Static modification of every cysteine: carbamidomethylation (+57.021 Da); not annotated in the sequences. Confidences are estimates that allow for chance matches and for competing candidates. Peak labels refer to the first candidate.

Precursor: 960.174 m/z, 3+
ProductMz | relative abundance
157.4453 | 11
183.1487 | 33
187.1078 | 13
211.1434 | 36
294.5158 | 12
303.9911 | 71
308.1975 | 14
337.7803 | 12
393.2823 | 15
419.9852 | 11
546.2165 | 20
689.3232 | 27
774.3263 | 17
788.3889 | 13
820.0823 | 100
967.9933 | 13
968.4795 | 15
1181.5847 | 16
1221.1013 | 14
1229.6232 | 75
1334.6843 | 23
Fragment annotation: y18++ = 967.9933 | y23++ = 1229.6232 | y25++ +PI = 1334.6843 | b2 +PL = 211.1434 | b3 +P = 308.1975 | y23-NH3++ = 1221.1013 | a2 = 183.1487
Match: PLPIPPDLTPGASNHGISLDEIPTDRR
ID confidence: tentative, 60%
Neutral mass: 2877.500 Da

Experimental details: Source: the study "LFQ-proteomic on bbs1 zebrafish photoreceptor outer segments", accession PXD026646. Source organism: Danio rerio. The sample: material: photoreceptor outer segments (retina); genotype: wild type sibling; time: adult, 5 months; extract: sucrose gradient enriched outer segments. Enzymatic digestion was performed using trypsin. Spectra from Q Exactive HF, fragmentation method HCD.